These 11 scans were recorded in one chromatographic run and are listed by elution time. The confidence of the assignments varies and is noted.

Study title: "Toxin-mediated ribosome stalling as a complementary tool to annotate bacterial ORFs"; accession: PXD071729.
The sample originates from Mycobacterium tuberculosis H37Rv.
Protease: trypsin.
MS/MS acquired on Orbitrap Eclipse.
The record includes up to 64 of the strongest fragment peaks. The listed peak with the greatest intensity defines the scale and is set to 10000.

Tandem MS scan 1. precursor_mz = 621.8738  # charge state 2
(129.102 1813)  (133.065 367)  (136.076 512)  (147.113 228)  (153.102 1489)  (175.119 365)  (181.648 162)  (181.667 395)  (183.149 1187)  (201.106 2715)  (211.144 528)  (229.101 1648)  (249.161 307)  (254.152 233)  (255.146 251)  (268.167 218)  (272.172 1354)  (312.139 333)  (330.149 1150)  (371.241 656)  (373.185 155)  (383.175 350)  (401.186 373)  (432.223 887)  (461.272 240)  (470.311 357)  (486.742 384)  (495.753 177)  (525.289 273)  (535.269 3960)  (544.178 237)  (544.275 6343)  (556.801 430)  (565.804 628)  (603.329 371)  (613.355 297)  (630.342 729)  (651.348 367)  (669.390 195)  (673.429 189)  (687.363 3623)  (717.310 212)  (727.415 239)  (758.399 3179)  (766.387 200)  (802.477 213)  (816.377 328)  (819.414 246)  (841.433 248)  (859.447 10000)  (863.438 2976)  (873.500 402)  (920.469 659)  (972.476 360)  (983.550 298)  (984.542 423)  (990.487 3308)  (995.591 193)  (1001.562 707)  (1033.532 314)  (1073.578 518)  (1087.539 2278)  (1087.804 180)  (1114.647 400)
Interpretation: KIQAEVLSNLK 0.90
Ion assignments:
y1-H2O	129.102
y1	147.113
y4	461.272
precursor-NH3²⁺	613.355
b6	669.390
y6	673.429
y7	802.477
y8	873.500
b9	983.550
y9-NH3	984.542
y9	1001.562
y10	1114.647
Apparently also in the isolation window: GVPMTAGC[Carbamidomethyl]VVPR (2+, m/z 622.32): y1 175.119, b3 254.152, y2 272.172, y3 371.241, y4 470.311, y5 630.342, y6 687.363, y7 758.399, y8 859.447, y9 990.487, y10 1087.539

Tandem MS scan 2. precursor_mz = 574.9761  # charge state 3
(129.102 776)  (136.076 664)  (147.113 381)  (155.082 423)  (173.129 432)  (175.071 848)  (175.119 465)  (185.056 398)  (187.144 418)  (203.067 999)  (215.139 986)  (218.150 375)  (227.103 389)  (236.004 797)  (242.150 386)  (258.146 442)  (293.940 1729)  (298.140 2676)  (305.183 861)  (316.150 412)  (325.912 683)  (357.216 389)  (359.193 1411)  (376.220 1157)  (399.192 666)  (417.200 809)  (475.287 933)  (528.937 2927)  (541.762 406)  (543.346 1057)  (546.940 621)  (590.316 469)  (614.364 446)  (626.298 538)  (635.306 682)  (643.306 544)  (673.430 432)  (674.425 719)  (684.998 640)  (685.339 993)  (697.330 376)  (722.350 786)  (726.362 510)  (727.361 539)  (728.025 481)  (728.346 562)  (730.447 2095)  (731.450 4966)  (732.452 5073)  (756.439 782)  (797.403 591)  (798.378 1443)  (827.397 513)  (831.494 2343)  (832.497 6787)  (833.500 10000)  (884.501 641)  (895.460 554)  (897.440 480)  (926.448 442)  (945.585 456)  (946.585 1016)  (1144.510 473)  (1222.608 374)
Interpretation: QLAGGTDPVQAAAPGTIR 0.90
Ion assignments:
y1	175.119
b2	242.150
y6	614.364
b7	643.306
b8-H2O	722.350
y8	756.439
y9	884.501
Apparently also in the isolation window: DSITGVVVASAK (2+, m/z 573.82): y1 147.113, b2 203.067, y2 218.150, y3 305.183, b3 316.150, y4 376.220, b4 417.200, y5 475.287, y7 673.430, y8 730.447, y9 831.494

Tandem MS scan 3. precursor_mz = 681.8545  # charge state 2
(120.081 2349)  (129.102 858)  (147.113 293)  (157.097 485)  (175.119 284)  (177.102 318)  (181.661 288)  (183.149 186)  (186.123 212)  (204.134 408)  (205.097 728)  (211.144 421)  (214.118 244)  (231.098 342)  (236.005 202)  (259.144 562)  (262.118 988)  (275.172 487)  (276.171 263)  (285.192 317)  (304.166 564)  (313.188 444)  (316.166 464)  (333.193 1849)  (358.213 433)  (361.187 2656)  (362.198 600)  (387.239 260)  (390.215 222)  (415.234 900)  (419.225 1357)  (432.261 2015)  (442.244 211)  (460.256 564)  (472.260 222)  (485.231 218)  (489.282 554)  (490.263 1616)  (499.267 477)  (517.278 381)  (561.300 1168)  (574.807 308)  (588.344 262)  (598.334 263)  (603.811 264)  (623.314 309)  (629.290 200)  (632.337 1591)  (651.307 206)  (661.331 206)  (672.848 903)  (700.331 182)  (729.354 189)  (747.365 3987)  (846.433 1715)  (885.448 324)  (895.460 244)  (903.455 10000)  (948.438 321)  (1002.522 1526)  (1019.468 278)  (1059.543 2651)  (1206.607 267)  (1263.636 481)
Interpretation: VGFGVGVDAAAGSAGK 0.99
Ion assignments:
immonium F	120.081
a2	129.102
y1	147.113
b2	157.097
int GF-CO	177.102
y2-H2O	186.123
y2	204.134
int GF	205.097
int GVG	214.118
int GFG	262.118
y3	275.172
a3	276.171
b3	304.166
int GVGV	313.188
a4	333.193
b4	361.187
y5	419.225
a5	432.261
b5-H2O	442.244
b5	460.256
a6	489.282
y6	490.263
b6-H2O	499.267
b6	517.278
y7	561.300
b7-H2O	598.334
y14²⁺	603.811
y15-H2O²⁺	623.314
y8	632.337
precursor-H2O²⁺	672.848
y9-H2O	729.354
y9	747.365
y10	846.433
y11-H2O	885.448
y11	903.455
y12	1002.522
y13	1059.543
y14	1206.607
y15	1263.636

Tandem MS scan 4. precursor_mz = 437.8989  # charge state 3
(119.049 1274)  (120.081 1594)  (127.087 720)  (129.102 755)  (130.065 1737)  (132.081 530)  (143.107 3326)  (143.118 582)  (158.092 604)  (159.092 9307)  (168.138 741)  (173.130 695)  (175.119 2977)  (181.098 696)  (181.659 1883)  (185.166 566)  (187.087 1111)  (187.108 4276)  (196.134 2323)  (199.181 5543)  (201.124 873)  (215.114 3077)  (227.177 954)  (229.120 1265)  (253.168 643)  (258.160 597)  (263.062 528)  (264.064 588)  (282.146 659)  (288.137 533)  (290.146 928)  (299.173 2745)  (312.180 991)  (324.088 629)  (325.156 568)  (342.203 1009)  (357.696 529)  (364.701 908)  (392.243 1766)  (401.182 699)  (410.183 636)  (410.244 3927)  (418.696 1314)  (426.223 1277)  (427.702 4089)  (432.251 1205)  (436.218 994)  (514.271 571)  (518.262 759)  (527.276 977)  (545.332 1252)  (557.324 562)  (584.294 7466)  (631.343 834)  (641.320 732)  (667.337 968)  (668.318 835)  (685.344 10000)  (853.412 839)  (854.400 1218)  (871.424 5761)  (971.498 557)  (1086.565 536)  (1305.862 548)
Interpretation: LLDVWTGTNHR 0.99
Ion assignments:
y1-NH3	158.092
immonium W	159.092
y1	175.119
a2	199.181
int LD-CO	201.124
b2	227.177
int LD	229.120
int WT	288.137
y2	312.180
b3	342.203
int DVW	401.182
int GTNH	410.183
y3	426.223
y7-NH3²⁺	427.702
y7²⁺	436.218
int LDVW	514.271
y4	527.276
y5	584.294
y6-H2O	667.337
y6-NH3	668.318
y6	685.344
y7-H2O	853.412
y7-NH3	854.400
y7	871.424

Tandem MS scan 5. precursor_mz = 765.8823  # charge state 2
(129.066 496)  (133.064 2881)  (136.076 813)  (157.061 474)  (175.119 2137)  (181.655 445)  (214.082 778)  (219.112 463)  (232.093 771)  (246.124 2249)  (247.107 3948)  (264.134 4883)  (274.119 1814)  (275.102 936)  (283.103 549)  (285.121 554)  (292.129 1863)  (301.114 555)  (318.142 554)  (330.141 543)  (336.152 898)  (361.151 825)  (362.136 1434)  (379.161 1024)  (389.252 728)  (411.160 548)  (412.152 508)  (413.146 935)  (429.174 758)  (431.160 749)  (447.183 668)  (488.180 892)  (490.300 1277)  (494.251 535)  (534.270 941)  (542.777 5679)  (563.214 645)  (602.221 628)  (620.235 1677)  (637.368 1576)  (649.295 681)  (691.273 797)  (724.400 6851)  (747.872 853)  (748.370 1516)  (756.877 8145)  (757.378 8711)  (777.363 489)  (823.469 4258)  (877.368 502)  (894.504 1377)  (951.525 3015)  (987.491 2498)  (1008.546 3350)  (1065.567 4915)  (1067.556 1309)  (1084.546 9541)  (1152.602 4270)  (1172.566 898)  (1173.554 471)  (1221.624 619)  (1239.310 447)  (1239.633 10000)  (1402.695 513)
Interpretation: QYSSGGGAVSFTTLR 0.99
Ion assignments:
int GA	129.066
immonium Y	136.076
y1	175.119
a2	264.134
b2-H2O	274.119
b2-NH3	275.102
b2	292.129
b3-H2O	361.151
b3-NH3	362.136
b3	379.161
y3	389.252
y4	490.300
b6-NH3	563.214
b7-NH3	620.235
y5	637.368
b8-NH3	691.273
y6	724.400
precursor-H2O²⁺	756.877
precursor-H2O²⁺+i	757.378
y7	823.469
b10-NH3	877.368
y8	894.504
y9	951.525
y10	1008.546
y11	1065.567
y12	1152.602
y13-H2O	1221.624
y13	1239.633
y14	1402.695
Apparently also in the isolation window: SGSSQPPLQDMIDR (2+, m/z 765.86): b3 232.093, b5 447.183, y4 534.270, y5 649.295, y8 987.491, y9 1084.546

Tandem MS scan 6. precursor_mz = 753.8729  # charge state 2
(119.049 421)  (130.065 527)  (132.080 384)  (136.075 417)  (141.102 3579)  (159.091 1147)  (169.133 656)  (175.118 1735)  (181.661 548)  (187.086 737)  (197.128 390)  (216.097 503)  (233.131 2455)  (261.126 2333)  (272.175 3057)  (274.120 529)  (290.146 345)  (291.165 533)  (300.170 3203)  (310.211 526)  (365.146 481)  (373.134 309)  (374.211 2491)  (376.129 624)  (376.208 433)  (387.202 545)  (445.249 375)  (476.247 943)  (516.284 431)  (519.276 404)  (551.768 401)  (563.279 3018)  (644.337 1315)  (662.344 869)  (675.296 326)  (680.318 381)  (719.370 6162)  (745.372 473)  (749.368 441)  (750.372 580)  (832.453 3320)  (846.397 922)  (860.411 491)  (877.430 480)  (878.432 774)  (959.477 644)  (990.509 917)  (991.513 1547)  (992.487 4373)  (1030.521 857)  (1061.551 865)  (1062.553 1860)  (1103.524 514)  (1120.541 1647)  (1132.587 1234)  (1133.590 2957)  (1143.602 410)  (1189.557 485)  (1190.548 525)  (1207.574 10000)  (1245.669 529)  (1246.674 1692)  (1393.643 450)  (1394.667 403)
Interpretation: IWSQC[Carbamidomethyl]LGVSSVDR 0.99
Ion assignments:
immonium W	159.091
y1	175.118
int SQ	216.097
a2	272.175
int WS	274.120
y2	290.146
b2	300.170
int SQC[Carbamidomethyl]	376.129
b3	387.202
y4	476.247
y10-H2O²⁺	551.768
y5	563.279
y6-H2O	644.337
y6	662.344
b5	675.296
y7	719.370
y8	832.453
y9	992.487
y10-NH3	1103.524
y10	1120.541
y11-H2O	1189.557
y11-NH3	1190.548
y11	1207.574
y12	1393.643
Apparently also in the isolation window: M[Oxidation]LLAAIQTEEVSGK (2+, m/z 753.40): b2 261.126, y3 291.165, b3 374.211, b4 445.249, b5 516.284, y5 519.276, y7 749.368, y8 877.430, y9 990.509, y10 1061.551, y11 1132.587, y12 1245.669

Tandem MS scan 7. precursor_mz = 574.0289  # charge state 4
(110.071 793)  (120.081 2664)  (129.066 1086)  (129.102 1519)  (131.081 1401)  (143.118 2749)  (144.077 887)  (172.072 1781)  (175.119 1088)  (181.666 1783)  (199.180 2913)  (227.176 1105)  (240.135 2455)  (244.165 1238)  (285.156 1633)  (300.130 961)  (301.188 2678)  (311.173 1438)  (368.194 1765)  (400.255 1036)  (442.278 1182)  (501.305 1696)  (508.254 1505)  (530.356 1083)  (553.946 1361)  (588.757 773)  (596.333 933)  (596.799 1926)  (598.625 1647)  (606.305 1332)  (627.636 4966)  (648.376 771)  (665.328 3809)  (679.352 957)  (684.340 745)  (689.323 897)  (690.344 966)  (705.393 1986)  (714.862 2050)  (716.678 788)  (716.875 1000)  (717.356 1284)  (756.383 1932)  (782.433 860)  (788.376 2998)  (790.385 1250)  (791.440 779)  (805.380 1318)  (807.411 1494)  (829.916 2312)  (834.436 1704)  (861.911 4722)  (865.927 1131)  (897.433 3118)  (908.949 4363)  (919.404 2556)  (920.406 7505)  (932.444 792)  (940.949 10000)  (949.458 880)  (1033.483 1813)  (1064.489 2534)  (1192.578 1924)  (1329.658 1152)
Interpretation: GANGISAFM[Oxidation]VHKDDEGFTVGPK 0.99
Ion assignments:
immonium H	110.071
immonium F	120.081
b2	129.066
y1-H2O	129.102
int NG-CO	144.077
int NG	172.072
y2	244.165
int NGI	285.156
b4	300.130
y3	301.188
y4	400.255
y5	501.305
y11²⁺	596.799
y16³⁺	598.625
b12-H2O²⁺	606.305
y17³⁺	627.636
y6	648.376
y12²⁺	665.328
y19³⁺	684.340
y7	705.393
y13²⁺	714.862
y14-CH4SO²⁺	756.383
y14²⁺	788.376
y15-CH4SO²⁺	829.916
y8	834.436
y15²⁺	861.911
y16²⁺	897.433
y17-CH4SO²⁺	908.949
y9-NH3	932.444
y17²⁺	940.949
y9	949.458
y10	1064.489
y11	1192.578
y12	1329.658

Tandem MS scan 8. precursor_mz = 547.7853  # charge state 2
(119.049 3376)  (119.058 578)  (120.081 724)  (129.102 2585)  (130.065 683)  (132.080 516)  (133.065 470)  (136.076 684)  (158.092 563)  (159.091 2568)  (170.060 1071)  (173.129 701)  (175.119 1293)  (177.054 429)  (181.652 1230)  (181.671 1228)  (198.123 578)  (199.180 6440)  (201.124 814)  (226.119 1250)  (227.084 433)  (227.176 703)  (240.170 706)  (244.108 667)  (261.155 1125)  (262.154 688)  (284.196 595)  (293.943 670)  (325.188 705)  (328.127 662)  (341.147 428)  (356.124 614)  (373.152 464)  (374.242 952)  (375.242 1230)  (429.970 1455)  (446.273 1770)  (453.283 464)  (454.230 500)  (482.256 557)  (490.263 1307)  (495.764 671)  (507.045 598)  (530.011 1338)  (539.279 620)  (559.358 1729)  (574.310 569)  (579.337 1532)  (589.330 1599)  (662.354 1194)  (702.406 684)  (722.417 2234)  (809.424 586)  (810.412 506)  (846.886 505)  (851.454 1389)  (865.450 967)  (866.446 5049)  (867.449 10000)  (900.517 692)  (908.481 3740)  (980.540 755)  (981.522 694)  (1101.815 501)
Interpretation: WGEYLLASR 0.99
Ion assignments:
immonium Y	136.076
y1-NH3	158.092
immonium W	159.091
y1	175.119
b2	244.108
y2	262.154
b3	373.152
y4	446.273
precursor-NH3²⁺	539.279
y5	559.358
y6	722.417
y7	851.454
y8	908.481
Apparently also in the isolation window: LIGFSAELGGK (2+, m/z 546.31): b2 227.176, y3 261.155, b3 284.196, y4 374.242, b6 589.330

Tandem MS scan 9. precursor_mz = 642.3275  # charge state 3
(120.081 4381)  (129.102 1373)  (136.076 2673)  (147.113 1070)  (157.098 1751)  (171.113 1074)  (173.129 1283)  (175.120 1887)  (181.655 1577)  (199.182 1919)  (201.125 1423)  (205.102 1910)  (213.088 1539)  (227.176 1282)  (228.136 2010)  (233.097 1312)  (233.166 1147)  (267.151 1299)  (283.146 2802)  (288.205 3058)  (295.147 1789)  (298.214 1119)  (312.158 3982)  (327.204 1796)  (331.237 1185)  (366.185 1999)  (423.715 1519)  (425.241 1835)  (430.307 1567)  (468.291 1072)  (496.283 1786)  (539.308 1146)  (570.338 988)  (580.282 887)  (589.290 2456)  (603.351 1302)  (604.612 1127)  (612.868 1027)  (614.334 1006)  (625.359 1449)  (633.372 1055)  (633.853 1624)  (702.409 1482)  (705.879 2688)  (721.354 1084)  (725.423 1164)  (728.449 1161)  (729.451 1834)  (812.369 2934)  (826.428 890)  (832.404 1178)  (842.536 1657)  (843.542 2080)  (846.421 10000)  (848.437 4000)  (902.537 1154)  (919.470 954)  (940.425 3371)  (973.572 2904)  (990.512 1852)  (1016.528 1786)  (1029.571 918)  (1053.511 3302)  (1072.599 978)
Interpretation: LGSADAPVDAGWFVHQVR 0.60
Ion assignments:
immonium F	120.081
b2	171.113
y1	175.120
y4	539.308
y12²⁺	705.879

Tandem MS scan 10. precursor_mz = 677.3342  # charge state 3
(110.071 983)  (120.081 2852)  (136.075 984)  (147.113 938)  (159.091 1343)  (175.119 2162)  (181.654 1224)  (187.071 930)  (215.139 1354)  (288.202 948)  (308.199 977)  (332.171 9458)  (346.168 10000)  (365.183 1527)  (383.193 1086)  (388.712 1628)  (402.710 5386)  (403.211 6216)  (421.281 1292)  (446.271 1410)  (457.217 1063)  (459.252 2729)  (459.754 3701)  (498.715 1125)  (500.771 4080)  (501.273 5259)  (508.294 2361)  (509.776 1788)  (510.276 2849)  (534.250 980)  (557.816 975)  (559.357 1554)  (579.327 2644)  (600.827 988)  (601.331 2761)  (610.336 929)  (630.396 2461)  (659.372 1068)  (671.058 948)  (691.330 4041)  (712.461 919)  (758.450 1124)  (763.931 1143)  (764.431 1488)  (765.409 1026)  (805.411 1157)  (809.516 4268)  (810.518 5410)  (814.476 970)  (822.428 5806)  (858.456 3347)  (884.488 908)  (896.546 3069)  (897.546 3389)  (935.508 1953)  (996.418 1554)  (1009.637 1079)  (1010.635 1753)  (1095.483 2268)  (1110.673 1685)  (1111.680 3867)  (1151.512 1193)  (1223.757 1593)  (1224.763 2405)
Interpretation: FQQDHPDQVLGWAGYLR 0.99
Ion assignments:
immonium H	110.071
immonium F	120.081
immonium Y	136.075
immonium W	159.091
y1	175.119
y2	288.202
y8-NH3²⁺	459.754
b8²⁺	498.715
y4	508.294
y5	579.327
y6	765.409
y7-NH3	805.411
y7	822.428
y8	935.508
b8	996.418
b9	1095.483
Apparently also in the isolation window: GRENPHILTLSPPILLEK (3+, m/z 676.39): y1 147.113, b4 457.217, b6 691.330, y6 712.461, y7 809.516, y8 896.546, y9 1009.637, y10 1110.673, y11 1223.757

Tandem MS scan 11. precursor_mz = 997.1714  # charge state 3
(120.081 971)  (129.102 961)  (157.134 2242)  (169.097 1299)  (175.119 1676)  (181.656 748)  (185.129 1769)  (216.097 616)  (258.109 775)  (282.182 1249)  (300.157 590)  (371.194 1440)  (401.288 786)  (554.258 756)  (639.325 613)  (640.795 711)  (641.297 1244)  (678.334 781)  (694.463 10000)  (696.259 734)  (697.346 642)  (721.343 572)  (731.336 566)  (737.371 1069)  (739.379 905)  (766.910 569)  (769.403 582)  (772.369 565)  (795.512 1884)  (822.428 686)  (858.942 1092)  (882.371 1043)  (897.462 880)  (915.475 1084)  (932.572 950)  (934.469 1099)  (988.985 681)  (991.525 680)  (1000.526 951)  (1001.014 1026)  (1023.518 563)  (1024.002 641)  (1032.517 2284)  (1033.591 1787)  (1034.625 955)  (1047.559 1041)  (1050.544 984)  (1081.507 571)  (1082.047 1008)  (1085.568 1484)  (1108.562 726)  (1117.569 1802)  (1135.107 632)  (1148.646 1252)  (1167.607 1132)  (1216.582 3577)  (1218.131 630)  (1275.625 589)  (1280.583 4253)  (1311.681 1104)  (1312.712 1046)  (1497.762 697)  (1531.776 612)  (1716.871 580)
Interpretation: ALADANTVAVSM[Oxidation]IGQGYYDTHTPPVLLR 0.99
Ion assignments:
a2	157.134
y1	175.119
b2	185.129
int NT	216.097
int ADA	258.109
int LAD	300.157
b4	371.194
y3	401.288
y6	694.463
y7	795.512
y15²⁺	858.942
y16²⁺	915.475
y8	932.572
y18-H2O²⁺	1023.518
y18-NH3²⁺	1024.002
y18²⁺	1032.517
y19²⁺	1082.047
y20-CH4SO²⁺	1085.568
y20-H2O²⁺	1108.562
y20²⁺	1117.569
y10	1148.646
y13	1531.776
y15	1716.871